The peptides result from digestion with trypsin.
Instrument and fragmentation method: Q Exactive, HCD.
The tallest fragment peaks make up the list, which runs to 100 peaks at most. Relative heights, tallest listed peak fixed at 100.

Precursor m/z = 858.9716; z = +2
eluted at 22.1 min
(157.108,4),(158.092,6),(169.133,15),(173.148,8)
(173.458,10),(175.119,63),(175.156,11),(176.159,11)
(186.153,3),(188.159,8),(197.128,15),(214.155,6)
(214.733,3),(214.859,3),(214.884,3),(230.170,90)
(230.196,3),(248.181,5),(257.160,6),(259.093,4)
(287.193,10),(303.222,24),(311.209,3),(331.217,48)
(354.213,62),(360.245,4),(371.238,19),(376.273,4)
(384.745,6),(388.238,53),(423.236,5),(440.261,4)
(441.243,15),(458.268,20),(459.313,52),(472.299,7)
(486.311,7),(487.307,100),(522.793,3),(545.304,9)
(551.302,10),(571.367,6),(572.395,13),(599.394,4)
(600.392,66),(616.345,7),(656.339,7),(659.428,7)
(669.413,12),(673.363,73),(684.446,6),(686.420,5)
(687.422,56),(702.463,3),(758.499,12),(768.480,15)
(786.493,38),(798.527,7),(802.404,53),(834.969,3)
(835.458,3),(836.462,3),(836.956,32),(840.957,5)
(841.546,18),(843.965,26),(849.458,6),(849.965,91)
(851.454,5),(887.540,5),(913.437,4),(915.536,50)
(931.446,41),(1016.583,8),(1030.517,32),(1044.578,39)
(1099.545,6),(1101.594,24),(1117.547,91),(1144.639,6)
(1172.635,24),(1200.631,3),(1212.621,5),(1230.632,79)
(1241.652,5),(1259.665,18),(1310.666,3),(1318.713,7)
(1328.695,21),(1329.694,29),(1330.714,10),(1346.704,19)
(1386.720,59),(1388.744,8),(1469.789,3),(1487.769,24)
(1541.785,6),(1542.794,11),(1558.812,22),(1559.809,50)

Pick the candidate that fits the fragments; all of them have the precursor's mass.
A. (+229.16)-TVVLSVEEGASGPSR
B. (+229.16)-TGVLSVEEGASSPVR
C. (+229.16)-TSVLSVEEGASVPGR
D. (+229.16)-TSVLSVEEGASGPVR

B ((+229.16)-TGVLSVEEGASSPVR). Matching the b and y ions to the spectrum gives 4 for A, 25 for B, 6 for C and 7 for D.

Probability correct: 99%
Identified fragments:
157.11,y1-H2O
158.09,y1-NH3
169.13,internal PV-CO
175.12,y1
197.13,internal PV
230.17,cleaved tag
257.16,y2-NH3
259.09,internal EE
303.22,a1
331.22,b1
354.21,y3-NH3
360.25,a2
371.24,y3
388.24,b2
440.26,y4-H2O
441.24,y4-NH3
458.27,y4
459.31,a3
487.31,b3
545.30,y5
572.40,a4
600.39,b4
616.35,y6
656.34,y7-NH3
659.43,a5
669.41,b5-H2O
673.36,y7
687.42,b5
758.50,a6
768.48,b6-H2O
786.49,b6
802.40,y8
849.97,prec-H2O 2+
887.54,a7
913.44,y9-H2O
915.54,b7
931.45,y9
1016.58,a8
1030.52,y10
1044.58,b8
1099.55,y11-H2O
1101.59,b9
1117.55,y11
1144.64,a10
1172.64,b10
1212.62,y12-H2O
1230.63,y12
1241.65,b11-H2O
1259.67,b11
1328.70,b12-H2O
1329.69,y13
1346.70,b12
1386.72,y14